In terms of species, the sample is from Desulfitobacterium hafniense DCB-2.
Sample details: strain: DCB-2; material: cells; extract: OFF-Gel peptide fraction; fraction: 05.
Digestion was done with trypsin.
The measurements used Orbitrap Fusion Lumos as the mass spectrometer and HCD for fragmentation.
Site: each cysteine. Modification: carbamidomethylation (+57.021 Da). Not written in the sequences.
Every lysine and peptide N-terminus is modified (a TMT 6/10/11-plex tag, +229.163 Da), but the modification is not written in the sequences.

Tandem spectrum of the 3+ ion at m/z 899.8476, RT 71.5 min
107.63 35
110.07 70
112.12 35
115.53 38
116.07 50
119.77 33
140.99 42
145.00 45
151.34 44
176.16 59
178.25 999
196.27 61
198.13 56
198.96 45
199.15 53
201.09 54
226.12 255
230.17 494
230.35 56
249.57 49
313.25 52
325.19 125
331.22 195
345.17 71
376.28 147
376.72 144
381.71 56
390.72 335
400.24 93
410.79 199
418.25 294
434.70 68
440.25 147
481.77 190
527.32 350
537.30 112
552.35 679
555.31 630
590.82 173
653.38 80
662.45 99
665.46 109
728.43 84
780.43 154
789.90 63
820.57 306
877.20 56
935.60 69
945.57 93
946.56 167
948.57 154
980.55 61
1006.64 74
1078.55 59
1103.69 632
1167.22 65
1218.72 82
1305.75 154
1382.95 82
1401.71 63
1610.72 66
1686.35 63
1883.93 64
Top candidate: TSHPQVTAELVSDPADSKK (99%)
Modified residues: only the fixed ones
Elemental formula: C109[13C]12H200N27[15N]3O38
Calculated mass: 2696.4953 Da
Share of listed intensity explained: 67%
Backbone bonds with an ion: 14 of 18
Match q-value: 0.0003
Measured neutral mass: 2696.521 Da
Explained peaks: {"y1 +K": 376.28, "y3 +SK": 820.57, "y3^2": 410.79, "y4 +D": 935.60, "y5 +A": 1006.64, "y6 +P": 1103.69, "y6^2": 552.35, "y7 +D": 1218.72, "y8 +S": 1305.75, "y8^2": 653.38, "b1 +T": 331.22, "b2 +S": 418.25, "b3 +H": 555.31, "b5 +PQ": 780.43, "b5^2": 390.72, "b6^2 +V": 440.25, "b7 +T": 980.55, "b9^2 +AE": 590.82, "b2-18": 400.24, "b3-18": 537.30, "b5-18^2": 381.71, "b7-18^2": 481.77, "a3": 527.32, "int(PQ-28)": 198.13, "int(AE)": 201.09, "int(PQ)": 226.12, "int(PQV)": 325.19, "int(PADSK)": 728.43, "imm H": 110.07, "tag ion": 230.17}